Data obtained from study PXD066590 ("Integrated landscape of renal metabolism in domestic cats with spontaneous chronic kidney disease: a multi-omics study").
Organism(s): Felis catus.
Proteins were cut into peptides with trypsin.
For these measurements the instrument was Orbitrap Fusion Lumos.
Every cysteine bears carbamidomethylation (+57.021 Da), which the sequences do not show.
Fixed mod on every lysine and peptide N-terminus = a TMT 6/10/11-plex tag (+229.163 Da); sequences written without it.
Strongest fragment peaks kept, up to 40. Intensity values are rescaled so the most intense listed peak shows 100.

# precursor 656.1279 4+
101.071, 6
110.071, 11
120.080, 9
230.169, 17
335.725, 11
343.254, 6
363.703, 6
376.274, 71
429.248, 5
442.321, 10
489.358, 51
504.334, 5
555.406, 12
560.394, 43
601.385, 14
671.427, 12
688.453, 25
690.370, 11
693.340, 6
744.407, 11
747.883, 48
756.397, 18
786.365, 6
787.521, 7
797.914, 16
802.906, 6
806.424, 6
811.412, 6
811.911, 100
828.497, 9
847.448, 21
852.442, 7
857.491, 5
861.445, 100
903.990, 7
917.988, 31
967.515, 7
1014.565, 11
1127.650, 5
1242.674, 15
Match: IVITGDADIDHDQVLVQAIK 0.99
Molecular formula: C111[13C]8H199N27[15N]2O36
Calculated mass: 2620.4842 Da
Intensity explained: 80%
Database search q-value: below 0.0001
Protein's organism: Felis catus
Neutral mass: 2620.482 Da
Order not shown by the fragments: T4-D6, A7-D8
Peak identities: [(101.071, "Q immonium"), (110.071, "H immonium"), (230.169, "intact tag"), (343.254, "b1"), (376.274, "y1"), (442.321, "b2"), (489.358, "y2"), (555.406, "b3"), (560.394, "y3"), (671.427, "y4-NH3"), (688.453, "y4"), (690.370, "b11²⁺"), (747.883, "b12²⁺"), (787.521, "y5"), (802.906, "b13-H2O²⁺"), (811.911, "b13²⁺"), (828.497, "b6"), (852.442, "b14-H2O²⁺"), (861.445, "b14²⁺"), (917.988, "b15²⁺"), (967.515, "b16²⁺"), (1014.565, "b8"), (1127.650, "b9"), (1242.674, "b10")]